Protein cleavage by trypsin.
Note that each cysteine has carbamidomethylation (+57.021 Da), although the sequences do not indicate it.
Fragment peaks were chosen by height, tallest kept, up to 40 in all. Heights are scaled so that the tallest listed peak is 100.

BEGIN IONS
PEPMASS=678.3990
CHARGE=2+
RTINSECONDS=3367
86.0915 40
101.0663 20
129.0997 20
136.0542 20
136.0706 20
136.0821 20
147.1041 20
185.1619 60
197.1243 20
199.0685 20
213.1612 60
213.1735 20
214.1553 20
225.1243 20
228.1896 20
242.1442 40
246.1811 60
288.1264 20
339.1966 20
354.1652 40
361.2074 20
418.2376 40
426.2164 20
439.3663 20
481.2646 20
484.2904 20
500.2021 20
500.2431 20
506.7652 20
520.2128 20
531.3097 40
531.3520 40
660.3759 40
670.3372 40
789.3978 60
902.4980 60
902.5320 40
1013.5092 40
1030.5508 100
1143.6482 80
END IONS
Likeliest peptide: VLLQLEEIGDVK
Estimated confidence: 50%
Alternative assignments: VLIQLEEIGDVK [50%]
Mass alone cannot separate the I and L versions.
Precursor neutral mass: 1354.783 Da
Fragment assignments (first sequence): 185.1619 a2, 213.1612 b2, 246.1811 y2, 361.2074 y3, 418.2376 y4, 506.7652 y9-H2O++, 531.3097 y5, 789.3978 y7, 902.4980 y8, 1013.5092 y9-NH3, 1030.5508 y9, 1143.6482 y10